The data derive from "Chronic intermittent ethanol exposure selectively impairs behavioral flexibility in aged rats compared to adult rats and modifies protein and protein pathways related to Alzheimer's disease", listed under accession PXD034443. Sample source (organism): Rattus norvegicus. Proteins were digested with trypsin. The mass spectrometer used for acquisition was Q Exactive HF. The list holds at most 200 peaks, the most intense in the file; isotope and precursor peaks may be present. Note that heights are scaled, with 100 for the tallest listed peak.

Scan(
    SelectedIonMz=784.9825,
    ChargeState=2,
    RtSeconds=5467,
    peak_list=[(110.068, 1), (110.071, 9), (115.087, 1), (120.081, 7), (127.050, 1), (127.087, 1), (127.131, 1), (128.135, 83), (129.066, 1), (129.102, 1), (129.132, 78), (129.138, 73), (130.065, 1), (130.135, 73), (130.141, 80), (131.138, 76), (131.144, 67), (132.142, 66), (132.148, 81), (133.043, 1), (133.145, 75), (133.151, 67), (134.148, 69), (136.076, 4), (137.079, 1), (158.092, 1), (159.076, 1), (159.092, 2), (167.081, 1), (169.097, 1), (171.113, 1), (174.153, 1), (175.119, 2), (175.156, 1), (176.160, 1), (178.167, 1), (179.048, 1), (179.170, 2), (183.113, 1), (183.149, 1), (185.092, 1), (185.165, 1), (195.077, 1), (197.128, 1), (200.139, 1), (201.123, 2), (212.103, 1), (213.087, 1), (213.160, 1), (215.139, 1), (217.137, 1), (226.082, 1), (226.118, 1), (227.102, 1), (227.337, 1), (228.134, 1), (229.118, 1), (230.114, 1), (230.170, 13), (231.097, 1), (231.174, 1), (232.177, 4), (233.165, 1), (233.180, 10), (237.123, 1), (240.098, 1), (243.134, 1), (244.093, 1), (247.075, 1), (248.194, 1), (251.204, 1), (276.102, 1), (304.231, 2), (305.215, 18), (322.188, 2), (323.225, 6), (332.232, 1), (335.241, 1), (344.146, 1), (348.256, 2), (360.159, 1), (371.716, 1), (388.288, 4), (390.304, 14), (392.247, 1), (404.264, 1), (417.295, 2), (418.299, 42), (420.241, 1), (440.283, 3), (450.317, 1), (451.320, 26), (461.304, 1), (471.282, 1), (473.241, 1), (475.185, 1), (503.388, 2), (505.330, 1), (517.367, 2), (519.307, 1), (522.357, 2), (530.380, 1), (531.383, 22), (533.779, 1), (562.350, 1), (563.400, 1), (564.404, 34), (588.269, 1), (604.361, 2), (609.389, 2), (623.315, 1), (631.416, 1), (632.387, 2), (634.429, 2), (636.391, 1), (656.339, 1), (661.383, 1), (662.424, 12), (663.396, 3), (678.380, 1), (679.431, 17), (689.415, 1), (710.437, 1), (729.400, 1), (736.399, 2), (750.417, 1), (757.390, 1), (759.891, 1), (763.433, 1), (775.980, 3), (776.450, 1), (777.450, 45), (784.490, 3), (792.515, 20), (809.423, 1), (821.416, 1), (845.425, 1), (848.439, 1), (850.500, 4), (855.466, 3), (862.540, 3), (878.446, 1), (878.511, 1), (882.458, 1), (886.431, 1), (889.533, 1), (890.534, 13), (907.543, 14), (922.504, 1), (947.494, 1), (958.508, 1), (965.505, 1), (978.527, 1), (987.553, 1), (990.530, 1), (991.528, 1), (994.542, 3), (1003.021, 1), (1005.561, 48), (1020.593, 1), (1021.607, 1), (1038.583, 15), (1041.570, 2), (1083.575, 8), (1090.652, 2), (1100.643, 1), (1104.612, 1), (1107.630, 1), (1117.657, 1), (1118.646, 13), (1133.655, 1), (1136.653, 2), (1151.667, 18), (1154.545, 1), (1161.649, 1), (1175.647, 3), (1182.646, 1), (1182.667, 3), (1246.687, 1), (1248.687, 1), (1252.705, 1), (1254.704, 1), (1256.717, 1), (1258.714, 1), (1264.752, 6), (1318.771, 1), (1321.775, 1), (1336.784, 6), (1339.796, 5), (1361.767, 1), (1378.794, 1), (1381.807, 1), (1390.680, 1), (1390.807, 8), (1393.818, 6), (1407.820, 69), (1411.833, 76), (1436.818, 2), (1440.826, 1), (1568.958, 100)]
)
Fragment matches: {"451.320": "y1", "564.404": "y2", "679.431": "y3", "792.515": "y4", "907.543": "y5", "1038.583": "y6", "1151.667": "y7", "418.299": "b1", "531.383": "b2", "662.424": "b3", "777.450": "b4", "890.534": "b5", "1005.561": "b6", "1118.646": "b7", "889.533": "y5-H2O", "1133.655": "y7-H2O", "987.553": "b6-H2O", "1100.643": "b7-H2O", "390.304": "a1", "503.388": "a2", "634.429": "a3", "862.540": "a5", "1090.652": "a7", "775.980": "parent-H2O++", "1568.958": "parent", "201.123": "int(DI-CO)", "229.118": "int(DI)", "247.075": "int(MD)", "344.146": "int(DID)", "360.159": "int(LMD)", "473.241": "int(LMDI)", "475.185": "int(MDID)", "305.215": "intact tag", "127.131": "tag reporter", "128.135": "tag reporter", "129.132": "tag reporter", "129.138": "tag reporter", "130.135": "tag reporter", "130.141": "tag reporter", "131.138": "tag reporter", "131.144": "tag reporter", "132.142": "tag reporter", "132.148": "tag reporter", "133.145": "tag reporter", "133.151": "tag reporter", "134.148": "tag reporter"}
Peptide call: [+304.2071]-LLMDIDLK[+304.2071]
Probability: 0.99
Modifications: a TMTpro tag on the N-terminus and a TMTpro tag on K8
Chemical formula: C59[13C]14H127N11[15N]4O19S
Monoisotopic mass: 1567.9504 Da
Bond coverage: 7 of 7
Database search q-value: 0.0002
Protein match: Vacuolar protein sorting 13 homolog C (Vps13c, A0A8I5ZMR7)
Position in protein: 1728-1735
Organism: Rattus norvegicus
Neutral mass: 1567.950 Da